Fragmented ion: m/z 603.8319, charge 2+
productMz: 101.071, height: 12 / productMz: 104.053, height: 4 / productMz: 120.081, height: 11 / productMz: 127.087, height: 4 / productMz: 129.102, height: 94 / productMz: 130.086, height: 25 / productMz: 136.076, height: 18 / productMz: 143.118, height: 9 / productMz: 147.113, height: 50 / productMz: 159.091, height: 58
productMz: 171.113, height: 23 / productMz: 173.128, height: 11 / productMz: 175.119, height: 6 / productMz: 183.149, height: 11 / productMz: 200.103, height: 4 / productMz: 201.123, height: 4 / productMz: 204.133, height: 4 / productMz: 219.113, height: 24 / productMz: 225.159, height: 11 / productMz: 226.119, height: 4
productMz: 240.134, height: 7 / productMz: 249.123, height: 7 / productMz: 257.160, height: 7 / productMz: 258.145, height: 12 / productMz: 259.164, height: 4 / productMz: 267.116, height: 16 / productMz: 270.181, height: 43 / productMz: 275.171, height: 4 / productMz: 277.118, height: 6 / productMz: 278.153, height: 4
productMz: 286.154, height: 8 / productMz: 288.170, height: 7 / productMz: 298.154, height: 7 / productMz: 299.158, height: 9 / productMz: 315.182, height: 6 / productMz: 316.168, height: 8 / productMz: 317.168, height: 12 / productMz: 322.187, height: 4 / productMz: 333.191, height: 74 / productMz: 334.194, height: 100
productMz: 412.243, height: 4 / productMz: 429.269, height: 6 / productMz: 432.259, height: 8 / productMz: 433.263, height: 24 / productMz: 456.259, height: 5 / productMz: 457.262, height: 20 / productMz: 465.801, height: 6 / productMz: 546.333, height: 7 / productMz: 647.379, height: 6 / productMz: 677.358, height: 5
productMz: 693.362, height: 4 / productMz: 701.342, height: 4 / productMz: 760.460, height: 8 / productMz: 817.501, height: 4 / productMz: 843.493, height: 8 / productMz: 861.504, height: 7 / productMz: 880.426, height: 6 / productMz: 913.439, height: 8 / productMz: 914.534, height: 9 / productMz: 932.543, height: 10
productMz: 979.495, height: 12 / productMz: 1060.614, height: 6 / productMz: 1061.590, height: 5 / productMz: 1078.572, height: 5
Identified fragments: no assignments
Peptide call: no peptide assigned
Measured neutral mass: 1205.649 Da

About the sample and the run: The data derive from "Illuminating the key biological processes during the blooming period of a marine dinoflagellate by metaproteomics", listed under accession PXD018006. The sample under study is from Prorocentrum donghaiense. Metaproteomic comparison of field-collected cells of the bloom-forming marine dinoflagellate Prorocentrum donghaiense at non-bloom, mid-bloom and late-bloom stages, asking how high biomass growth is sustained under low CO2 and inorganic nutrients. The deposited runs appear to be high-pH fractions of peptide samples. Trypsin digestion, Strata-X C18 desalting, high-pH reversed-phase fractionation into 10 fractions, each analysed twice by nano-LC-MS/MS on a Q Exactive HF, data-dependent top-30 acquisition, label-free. Sample details: material: cells (field phytoplankton); setting: coastal sea, dinoflagellate bloom area; extract: tryptic peptides, high-pH reversed-phase fraction. Protease used: trypsin. Instrument used: Q Exactive HF. Fragmentation used: HCD.